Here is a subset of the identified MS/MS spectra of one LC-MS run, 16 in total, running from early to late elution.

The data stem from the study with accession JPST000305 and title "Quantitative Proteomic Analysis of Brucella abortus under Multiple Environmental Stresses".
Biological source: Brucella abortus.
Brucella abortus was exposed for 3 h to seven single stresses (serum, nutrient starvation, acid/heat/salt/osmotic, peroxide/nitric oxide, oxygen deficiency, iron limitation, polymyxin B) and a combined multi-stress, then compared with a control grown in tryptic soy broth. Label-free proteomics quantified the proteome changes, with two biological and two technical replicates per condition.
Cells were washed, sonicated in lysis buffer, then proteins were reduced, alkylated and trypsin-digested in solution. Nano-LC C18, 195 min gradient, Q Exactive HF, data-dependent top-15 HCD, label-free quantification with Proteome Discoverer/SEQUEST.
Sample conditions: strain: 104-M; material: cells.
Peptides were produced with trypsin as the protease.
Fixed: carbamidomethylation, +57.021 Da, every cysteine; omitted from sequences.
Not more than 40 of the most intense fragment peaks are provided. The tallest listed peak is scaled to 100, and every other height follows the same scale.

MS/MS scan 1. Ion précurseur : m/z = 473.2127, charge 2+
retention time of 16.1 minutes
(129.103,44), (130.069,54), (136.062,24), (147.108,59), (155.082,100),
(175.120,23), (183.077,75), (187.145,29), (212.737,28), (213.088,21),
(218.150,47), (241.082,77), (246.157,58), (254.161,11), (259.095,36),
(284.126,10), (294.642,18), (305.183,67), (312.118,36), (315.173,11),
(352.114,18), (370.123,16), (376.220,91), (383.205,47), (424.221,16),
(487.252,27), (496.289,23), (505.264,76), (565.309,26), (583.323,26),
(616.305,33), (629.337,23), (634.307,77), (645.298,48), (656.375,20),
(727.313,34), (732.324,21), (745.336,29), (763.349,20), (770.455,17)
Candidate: (pyro)-QAEEEASAK (99%)
Calculated monoisotopic mass: 944.4087 Da; Cleavages seen: 6 of 8; Protein: Small ribosomal subunit protein bS16 (rpsP, Q57B65); Neutral mass: 944.411 Da
Peak annotations: 129.103 is y(1)-H2O, 155.082 is a(2), 183.077 is b(2), 218.150 is y(2), 241.082 is internal-EE-H2O, 259.095 is internal-EE, 284.126 is a(3), 305.183 is y(3), 312.118 is b(3), 376.220 is y(4), 487.252 is y(5)-H2O, 505.264 is y(5), 634.307 is y(6), 745.336 is y(7)-H2O, 763.349 is y(7)

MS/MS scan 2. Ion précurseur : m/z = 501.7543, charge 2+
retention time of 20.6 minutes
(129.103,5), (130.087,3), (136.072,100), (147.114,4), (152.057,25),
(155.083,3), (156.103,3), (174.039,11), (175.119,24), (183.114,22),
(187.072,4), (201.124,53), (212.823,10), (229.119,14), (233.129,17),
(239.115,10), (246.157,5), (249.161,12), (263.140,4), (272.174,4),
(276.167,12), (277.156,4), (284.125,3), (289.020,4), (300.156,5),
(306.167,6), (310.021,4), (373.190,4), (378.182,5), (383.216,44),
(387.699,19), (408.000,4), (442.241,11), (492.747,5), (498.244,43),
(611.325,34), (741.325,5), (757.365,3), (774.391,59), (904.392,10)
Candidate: EVYLDHAR (99%)
Calculated monoisotopic mass: 1001.4930 Da; Cleavages seen: 6 of 7; Protein: Probable branched-chain-amino-acid aminotransferase (BruAb2_0299, Q579F2); Neutral mass: 1001.494 Da
Peak annotations: 175.119 is y(1), 201.124 is a(2), 229.119 is b(2), 246.157 is y(2), 249.161 is internal-YL-CO, 263.140 is internal-VY, 277.156 is internal-YL, 306.167 is y(5)^2, 383.216 is y(3), 387.699 is y(6)^2, 492.747 is precursor-H2O^2, 498.244 is y(4), 611.325 is y(5), 774.391 is y(6)

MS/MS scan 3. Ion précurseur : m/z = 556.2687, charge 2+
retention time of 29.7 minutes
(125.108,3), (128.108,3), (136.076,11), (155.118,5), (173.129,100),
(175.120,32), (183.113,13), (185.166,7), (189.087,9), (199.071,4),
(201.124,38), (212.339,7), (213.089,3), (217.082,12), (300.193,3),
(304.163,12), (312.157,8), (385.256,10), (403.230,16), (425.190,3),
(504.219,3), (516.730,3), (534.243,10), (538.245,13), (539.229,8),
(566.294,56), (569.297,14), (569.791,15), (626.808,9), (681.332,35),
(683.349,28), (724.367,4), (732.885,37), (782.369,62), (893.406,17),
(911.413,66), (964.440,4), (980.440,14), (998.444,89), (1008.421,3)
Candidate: LSETDYVER (99%)
Calculated monoisotopic mass: 1110.5193 Da; Cleavages seen: 7 of 8; Protein: Hypothetical transcriptional regulator (BruAb1_1750, Q57BB6); Neutral mass: 1110.523 Da
Peak annotations: 136.076 is imm. Y, 173.129 is a(2), 175.120 is y(1), 183.113 is b(2)-H2O, 189.087 is internal-SE-CO, 199.071 is internal-SE-H2O, 201.124 is b(2), 217.082 is internal-SE, 304.163 is y(2), 312.157 is b(3)-H2O, 403.230 is y(3), 566.294 is y(4), 782.369 is y(6), 893.406 is y(7)-H2O, 911.413 is y(7), 980.440 is y(8)-H2O, 998.444 is y(8)

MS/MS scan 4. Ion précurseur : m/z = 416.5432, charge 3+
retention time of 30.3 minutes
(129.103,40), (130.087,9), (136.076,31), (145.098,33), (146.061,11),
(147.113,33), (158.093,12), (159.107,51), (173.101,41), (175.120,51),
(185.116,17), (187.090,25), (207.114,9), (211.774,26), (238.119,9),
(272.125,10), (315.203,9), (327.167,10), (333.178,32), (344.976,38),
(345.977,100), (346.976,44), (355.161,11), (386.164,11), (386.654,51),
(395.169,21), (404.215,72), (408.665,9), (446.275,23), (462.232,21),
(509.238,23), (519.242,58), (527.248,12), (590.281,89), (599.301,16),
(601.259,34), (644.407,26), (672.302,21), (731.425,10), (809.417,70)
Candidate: ATTAEALADAGEK (90%)
Calculated monoisotopic mass: 1246.6041 Da; Cleavages seen: 5 of 12; Protein: Ubiquinone biosynthesis O-methyltransferase (ubiG, Q2YLN5); Neutral mass: 1246.608 Da
Peak annotations: 129.103 is y(1)-H2O, 130.087 is y(1)-NH3, 145.098 is a(2), 147.113 is y(1), 272.125 is internal-AEA, 327.167 is b(4)-H2O, 333.178 is y(3), 404.215 is y(4), 519.242 is y(5), 527.248 is b(6)-H2O, 590.281 is y(6)

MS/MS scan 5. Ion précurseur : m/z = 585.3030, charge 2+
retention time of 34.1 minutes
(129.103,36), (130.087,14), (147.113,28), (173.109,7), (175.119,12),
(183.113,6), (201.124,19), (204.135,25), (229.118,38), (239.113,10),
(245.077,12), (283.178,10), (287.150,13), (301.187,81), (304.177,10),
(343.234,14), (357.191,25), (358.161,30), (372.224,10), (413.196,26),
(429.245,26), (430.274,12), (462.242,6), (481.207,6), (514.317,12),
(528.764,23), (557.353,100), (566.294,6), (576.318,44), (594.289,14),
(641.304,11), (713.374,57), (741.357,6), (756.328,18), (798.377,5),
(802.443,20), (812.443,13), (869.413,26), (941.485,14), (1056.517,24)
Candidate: IDEVHFGAPGK (99%)
Calculated monoisotopic mass: 1168.5877 Da; Cleavages seen: 10 of 10; Protein: DUF945 domain-containing protein (BruAb1_0769, Q57DZ7); Neutral mass: 1168.591 Da
Peak annotations: 129.103 is y(1)-H2O, 130.087 is y(1)-NH3, 147.113 is y(1), 201.124 is a(2), 204.135 is y(2), 229.118 is b(2), 245.077 is internal-DE, 283.178 is y(3)-H2O, 301.187 is y(3), 357.191 is y(7)^2, 358.161 is b(3), 372.224 is y(4), 413.196 is internal-HFGA, 429.245 is y(5), 462.242 is y(9)-H2O^2, 481.207 is internal-DEVH, 528.764 is y(10)^2, 566.294 is a(5), 576.318 is y(6), 594.289 is b(5), 713.374 is y(7), 741.357 is b(6), 798.377 is b(7), 812.443 is y(8), 869.413 is b(8), 941.485 is y(9), 1056.517 is y(10)

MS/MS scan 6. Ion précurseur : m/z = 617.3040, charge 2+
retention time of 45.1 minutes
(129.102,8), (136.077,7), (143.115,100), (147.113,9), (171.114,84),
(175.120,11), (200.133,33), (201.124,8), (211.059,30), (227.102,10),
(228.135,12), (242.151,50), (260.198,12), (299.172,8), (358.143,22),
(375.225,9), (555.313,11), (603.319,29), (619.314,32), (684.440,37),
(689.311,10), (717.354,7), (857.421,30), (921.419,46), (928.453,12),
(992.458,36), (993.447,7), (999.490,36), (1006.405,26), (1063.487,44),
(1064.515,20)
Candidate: AVAAGM(ox)NPMDLK (85%); alternatively AVAAGMNPM(ox)DLK (15%)
Too few site-determining ions to place the modification firmly.
Calculated monoisotopic mass: 1232.5893 Da; Cleavages seen: 7 of 11; Protein: Chaperonin GroEL (groEL, P0CB35); Neutral mass: 1232.593 Da
Peak annotations, taking the likeliest candidate: 129.102 is y(1)-H2O, 147.113 is y(1), 171.114 is b(2), 242.151 is b(3), 260.198 is y(2), 299.172 is internal-VAAG, 375.225 is y(3), 603.319 is y(5), 857.421 is y(8)-CH4SO, 921.419 is y(8), 928.453 is y(9)-CH4SO, 992.458 is y(9), 999.490 is y(10)-CH4SO, 1063.487 is y(10)

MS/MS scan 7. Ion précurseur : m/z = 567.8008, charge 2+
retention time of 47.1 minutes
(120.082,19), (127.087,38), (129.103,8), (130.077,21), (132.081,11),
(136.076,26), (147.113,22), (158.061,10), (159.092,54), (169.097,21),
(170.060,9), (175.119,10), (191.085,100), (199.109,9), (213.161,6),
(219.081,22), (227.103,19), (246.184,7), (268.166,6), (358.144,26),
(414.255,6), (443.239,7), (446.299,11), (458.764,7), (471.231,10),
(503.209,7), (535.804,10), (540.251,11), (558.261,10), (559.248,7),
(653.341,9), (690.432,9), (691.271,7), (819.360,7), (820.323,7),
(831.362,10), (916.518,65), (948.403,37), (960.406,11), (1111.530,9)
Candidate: M(ox)APEMISIVK (99%)
Calculated monoisotopic mass: 1133.5825 Da; Cleavages seen: 4 of 9; Protein: glutaryl-CoA dehydrogenase (ETF) (BruAb1_1091, Q57D52); Neutral mass: 1133.587 Da
Peak annotations: 129.103 is y(1)-H2O, 147.113 is y(1), 191.085 is a(2), 219.081 is b(2), 246.184 is y(2), 358.144 is internal-PEM, 446.299 is y(4), 458.764 is y(8)^2, 471.231 is internal-PEMI, 535.804 is precursor-CH4SO^2, 558.261 is internal-PEMIS, 916.518 is y(8)

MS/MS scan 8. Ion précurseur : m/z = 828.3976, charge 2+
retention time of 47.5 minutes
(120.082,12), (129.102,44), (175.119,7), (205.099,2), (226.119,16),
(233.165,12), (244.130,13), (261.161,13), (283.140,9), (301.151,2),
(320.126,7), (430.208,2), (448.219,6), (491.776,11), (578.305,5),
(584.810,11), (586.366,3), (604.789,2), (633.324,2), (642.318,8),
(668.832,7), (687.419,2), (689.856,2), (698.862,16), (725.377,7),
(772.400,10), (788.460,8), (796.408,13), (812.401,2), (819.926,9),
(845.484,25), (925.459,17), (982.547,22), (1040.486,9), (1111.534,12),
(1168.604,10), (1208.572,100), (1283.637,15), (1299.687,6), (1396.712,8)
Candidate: FGDKPADEAFGAFQR (99%)
Calculated monoisotopic mass: 1654.7740 Da; Cleavages seen: 10 of 14; Protein: Sel1 repeat family protein (BruAb1_1693, Q57BH2); Neutral mass: 1654.781 Da
Peak annotations: 120.082 is imm. F, 175.119 is y(1), 205.099 is b(2), 244.130 is internal-DK, 301.151 is internal-GDK, 320.126 is b(3), 430.208 is b(4)-H2O, 448.219 is b(4), 578.305 is y(5), 604.789 is y(11)^2, 668.832 is y(12)^2, 725.377 is y(6), 796.408 is y(7), 925.459 is y(8), 1040.486 is y(9), 1111.534 is y(10), 1208.572 is y(11)
Probably mixed in: IFIDGEHGTTGLQIR (2+), giving 261.161 is b(2), 586.366 is y(5), 687.419 is y(6), 788.460 is y(7), 812.401 is b(7), 845.484 is y(8), 982.547 is y(9), 1168.604 is y(11), 1283.637 is y(12), 1396.712 is y(13)

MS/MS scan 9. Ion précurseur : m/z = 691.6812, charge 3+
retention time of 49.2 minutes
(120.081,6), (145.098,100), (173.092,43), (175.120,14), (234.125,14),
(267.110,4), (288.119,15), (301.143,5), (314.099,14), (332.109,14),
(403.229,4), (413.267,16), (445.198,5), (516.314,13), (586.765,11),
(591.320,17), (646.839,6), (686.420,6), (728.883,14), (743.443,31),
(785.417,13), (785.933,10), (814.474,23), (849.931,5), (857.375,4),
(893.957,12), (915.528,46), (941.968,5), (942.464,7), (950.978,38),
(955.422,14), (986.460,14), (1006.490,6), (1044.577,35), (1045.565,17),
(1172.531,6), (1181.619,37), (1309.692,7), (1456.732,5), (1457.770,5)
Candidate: TADSEIFQHETAGGIIVER (99%)
Calculated monoisotopic mass: 2072.0174 Da; Cleavages seen: 15 of 18; Protein: Anthranilate synthase (trpE, Q57BU9); Neutral mass: 2072.022 Da
Peak annotations: 120.081 is imm. F, 145.098 is a(2), 173.092 is b(2), 175.120 is y(1), 267.110 is internal-HE, 288.119 is b(3), 314.099 is internal-DSE-H2O, 332.109 is internal-DSE, 403.229 is y(3), 516.314 is y(4), 591.320 is y(11)^2, 646.839 is y(12)-NH3^2, 686.420 is y(6), 728.883 is y(13)^2, 743.443 is y(7), 785.417 is y(14)^2, 814.474 is y(8), 849.931 is y(15)^2, 915.528 is y(9), 941.968 is y(17)-H2O^2, 942.464 is y(17)-NH3^2, 950.978 is y(17)^2, 1044.577 is y(10), 1181.619 is y(11), 1309.692 is y(12), 1456.732 is y(13)

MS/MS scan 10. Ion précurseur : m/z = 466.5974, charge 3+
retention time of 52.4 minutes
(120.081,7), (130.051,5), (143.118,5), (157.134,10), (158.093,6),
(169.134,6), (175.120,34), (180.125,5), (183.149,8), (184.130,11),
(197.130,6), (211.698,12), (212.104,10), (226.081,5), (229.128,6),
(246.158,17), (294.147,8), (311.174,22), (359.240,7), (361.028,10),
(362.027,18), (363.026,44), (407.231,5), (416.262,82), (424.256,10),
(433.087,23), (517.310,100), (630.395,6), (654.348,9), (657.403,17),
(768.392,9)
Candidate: NPVLTENLTGLAR (99%)
Calculated monoisotopic mass: 1396.7674 Da; Cleavages seen: 10 of 12; Protein: Adenylosuccinate lyase (purB, Q57DQ7); Neutral mass: 1396.770 Da
Peak annotations: 158.093 is y(1)-NH3, 169.134 is internal-PV-CO, 175.120 is y(1), 180.125 is y(3)^2, 197.130 is internal-PV, 212.104 is b(2), 229.128 is y(2)-NH3, 246.158 is y(2), 294.147 is b(3)-NH3, 311.174 is b(3), 359.240 is y(3), 407.231 is b(4)-NH3, 416.262 is y(4), 424.256 is b(4), 517.310 is y(5), 630.395 is y(6), 654.348 is b(6), 768.392 is b(7)

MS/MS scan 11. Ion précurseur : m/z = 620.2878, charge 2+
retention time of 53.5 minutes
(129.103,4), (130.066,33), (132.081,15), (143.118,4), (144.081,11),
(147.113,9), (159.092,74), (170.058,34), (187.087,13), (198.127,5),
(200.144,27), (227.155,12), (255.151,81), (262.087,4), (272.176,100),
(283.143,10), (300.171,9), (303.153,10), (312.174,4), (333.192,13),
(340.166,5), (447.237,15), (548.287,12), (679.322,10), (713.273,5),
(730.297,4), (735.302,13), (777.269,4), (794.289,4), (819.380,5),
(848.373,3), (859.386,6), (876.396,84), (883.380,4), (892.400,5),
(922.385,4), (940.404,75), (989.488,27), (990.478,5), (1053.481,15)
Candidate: WLGGM(ox)MTNWK (90%); alternatively WLGGMM(ox)TNWK (5%)
Too few site-determining ions to place the modification firmly.
Calculated monoisotopic mass: 1238.5576 Da; Cleavages seen: 8 of 9; Protein: Small ribosomal subunit protein uS2 (rpsB, Q57CX7); Neutral mass: 1238.561 Da
Peak annotations, taking the likeliest candidate: 129.103 is y(1)-H2O, 147.113 is y(1), 159.092 is imm. W, 262.087 is internal-GGM(ox), 272.176 is a(2), 300.171 is b(2), 333.192 is y(2), 340.166 is y(5)^2, 447.237 is y(3), 548.287 is y(4), 679.322 is y(5), 819.380 is y(7)-CH4SO, 883.380 is y(7), 922.385 is y(8)-H2O, 940.404 is y(8), 989.488 is y(9)-CH4SO, 1053.481 is y(9)

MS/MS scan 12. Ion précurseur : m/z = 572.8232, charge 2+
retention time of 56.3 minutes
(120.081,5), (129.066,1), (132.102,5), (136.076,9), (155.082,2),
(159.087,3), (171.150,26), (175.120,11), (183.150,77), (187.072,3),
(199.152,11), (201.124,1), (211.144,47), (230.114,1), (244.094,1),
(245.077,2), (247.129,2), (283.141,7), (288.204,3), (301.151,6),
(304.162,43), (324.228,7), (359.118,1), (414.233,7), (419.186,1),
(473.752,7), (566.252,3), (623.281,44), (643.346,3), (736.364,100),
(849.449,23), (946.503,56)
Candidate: VVPIIGFDER (99%)
Calculated monoisotopic mass: 1143.6288 Da; Cleavages seen: 8 of 9; Protein: Probable branched-chain-amino-acid aminotransferase (BruAb2_0559, Q578F8); Neutral mass: 1143.632 Da
Peak annotations: 120.081 is imm. F, 171.150 is a(2), 175.120 is y(1), 183.150 is internal-PI-CO, 211.144 is internal-PI, 245.077 is internal-DE, 304.162 is y(2), 324.228 is internal-PII, 419.186 is y(3), 473.752 is y(8)^2, 566.252 is y(4), 623.281 is y(5), 643.346 is internal-PIIGFD, 736.364 is y(6), 849.449 is y(7), 946.503 is y(8)

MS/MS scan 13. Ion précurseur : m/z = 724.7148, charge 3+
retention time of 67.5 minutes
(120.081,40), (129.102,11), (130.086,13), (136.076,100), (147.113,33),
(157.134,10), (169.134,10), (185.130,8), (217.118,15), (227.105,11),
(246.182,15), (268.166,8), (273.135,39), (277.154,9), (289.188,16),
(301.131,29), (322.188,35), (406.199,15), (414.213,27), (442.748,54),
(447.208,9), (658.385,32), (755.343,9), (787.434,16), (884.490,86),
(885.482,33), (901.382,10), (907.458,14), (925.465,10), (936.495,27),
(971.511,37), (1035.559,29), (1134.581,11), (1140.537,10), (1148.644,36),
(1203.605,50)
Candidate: LATAYLEYLYSPEGQAIAAK (90%)
Calculated monoisotopic mass: 2171.1150 Da; Cleavages seen: 9 of 19; Protein: Sulfate ABC transporter, sulfate-binding protein (BruAb1_0104, Q57FR4); Neutral mass: 2171.123 Da
Peak annotations: 129.102 is y(1)-H2O, 130.086 is y(1)-NH3, 136.076 is imm. Y, 147.113 is y(1), 157.134 is a(2), 185.130 is b(2), 227.105 is internal-PE, 268.166 is b(3)-H2O, 277.154 is internal-YL, 289.188 is y(3), 406.199 is internal-YLE, 442.748 is y(9)^2, 658.385 is y(7), 787.434 is y(8), 884.490 is y(9), 907.458 is b(8)-H2O, 925.465 is b(8), 971.511 is y(10), 1134.581 is y(11)

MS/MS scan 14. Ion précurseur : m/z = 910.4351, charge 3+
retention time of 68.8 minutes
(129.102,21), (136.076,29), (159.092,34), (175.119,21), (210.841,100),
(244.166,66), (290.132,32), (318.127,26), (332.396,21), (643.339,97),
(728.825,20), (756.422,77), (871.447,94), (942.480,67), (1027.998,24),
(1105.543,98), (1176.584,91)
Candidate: WMLGTLAHDEGENVAYADLPELER (90%)
Calculated monoisotopic mass: 2728.2803 Da; Cleavages seen: 8 of 23; Protein: Isoleucine--tRNA ligase (ileS, P0C123); Neutral mass: 2728.283 Da
Peak annotations: 136.076 is imm. Y, 159.092 is imm. W, 175.119 is y(1), 290.132 is a(2), 318.127 is b(2), 643.339 is y(5), 756.422 is y(6), 871.447 is y(7), 942.480 is y(8), 1105.543 is y(9), 1176.584 is y(10)

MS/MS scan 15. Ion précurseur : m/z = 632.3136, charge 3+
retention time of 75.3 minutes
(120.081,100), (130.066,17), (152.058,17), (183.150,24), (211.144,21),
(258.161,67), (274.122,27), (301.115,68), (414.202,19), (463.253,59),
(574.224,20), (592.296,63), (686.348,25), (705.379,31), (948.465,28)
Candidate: NDAICILFDQIESQTK (90%)
Calculated monoisotopic mass: 1893.9142 Da; Cleavages seen: 6 of 15; Protein: Pyridoxamine 5'-phosphate oxidase family protein (BruAb1_1369, Q57CD4); Neutral mass: 1893.919 Da
Peak annotations: 120.081 is imm. F, 274.122 is internal-IC, 301.115 is b(3), 414.202 is b(4), 463.253 is y(4), 592.296 is y(5), 705.379 is y(6), 948.465 is y(8)

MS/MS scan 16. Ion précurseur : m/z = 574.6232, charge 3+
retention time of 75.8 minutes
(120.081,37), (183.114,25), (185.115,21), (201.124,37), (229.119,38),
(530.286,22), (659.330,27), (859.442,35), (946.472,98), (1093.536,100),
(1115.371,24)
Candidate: LDAESLFSSLEHFAR (90%)
Calculated monoisotopic mass: 1720.8420 Da; Cleavages seen: 6 of 14; Protein: Transcriptional regulator, TetR family (BruAb1_1377, Q57CC6); Neutral mass: 1720.848 Da
Peak annotations: 120.081 is imm. F, 201.124 is a(2), 229.119 is b(2), 530.286 is y(4), 659.330 is y(5), 859.442 is y(7), 946.472 is y(8), 1093.536 is y(9)